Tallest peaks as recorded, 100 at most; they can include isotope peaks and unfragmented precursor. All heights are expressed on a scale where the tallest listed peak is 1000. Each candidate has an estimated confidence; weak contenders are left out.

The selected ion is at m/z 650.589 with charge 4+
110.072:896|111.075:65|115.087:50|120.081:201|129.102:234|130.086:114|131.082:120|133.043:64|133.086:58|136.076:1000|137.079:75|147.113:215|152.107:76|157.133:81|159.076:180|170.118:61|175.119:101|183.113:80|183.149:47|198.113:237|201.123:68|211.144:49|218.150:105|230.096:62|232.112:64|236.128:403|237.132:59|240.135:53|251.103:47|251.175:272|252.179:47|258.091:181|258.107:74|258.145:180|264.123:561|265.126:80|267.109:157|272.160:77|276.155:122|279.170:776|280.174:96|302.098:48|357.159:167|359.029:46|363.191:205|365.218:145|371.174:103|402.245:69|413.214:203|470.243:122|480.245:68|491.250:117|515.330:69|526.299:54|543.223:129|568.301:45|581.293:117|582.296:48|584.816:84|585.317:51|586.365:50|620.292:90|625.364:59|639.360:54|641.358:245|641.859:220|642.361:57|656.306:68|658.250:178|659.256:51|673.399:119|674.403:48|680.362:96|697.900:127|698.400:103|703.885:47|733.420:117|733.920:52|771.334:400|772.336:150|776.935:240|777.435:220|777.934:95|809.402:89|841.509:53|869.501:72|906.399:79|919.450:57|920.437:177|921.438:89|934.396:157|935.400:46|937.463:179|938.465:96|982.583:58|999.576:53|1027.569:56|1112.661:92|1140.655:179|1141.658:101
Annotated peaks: y1 +K (147.113), y2 +E (276.155), y3 +H (413.214), y4 +L (526.299), y5 +V (625.364), y9(2+) (584.816), y10(2+) +L (641.358), y11(2+) +I (697.900), y12(2+) +A (733.420), y13(2+) +S (776.935), b2 +LP (211.144), b3 +C(+57.02) (371.174), b4 +V (470.243), b5 +E(+57.02) (656.306), b6 +D (771.334), b7 +Y (934.396), y1-H2O (129.102), y1-NH3 (130.086), y2-H2O (258.145), a2 (183.149), a7 (906.399), int LSA (272.160), int PC(+57.02)V (357.159), int PC(+57.02)VE(+57.02) (543.223), int PC(+57.02)VE(+57.02)D (658.250), imm(H) (110.072), imm(C(cam)) (133.043), imm(Y) (136.076), imm(H) iso1 (111.075), imm(Y) iso1 (137.079), y9(2+) iso1 (585.317), y10(2+) iso1 (641.859), y10(2+) iso2 (642.361), int PC(+57.02)VE(+57.02)D iso1 (659.256), y11(2+) iso1 (698.400), y12(2+) iso1 (733.920), b6 iso1 (772.336), y13(2+) iso1 (777.435), y13(2+) iso2 (777.934), b7 iso1 (935.400)
Peptide: LPC(+57.02)VE(+57.02)DYLSAILNRLC(+57.02)VLHEK [80%]; or LPC(+57.02)VED(+57.02)YLSAILNRLC(+57.02)VLHEK [10%]
Same sequence; the site is what is uncertain.
Taxon: Rattus norvegicus; Precursor neutral mass: 2598.327 Da

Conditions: This sample is of Rattus norvegicus origin. The sample: method: nanoLC-MS/MS, data-dependent acquisition, label-free. Protease: trypsin.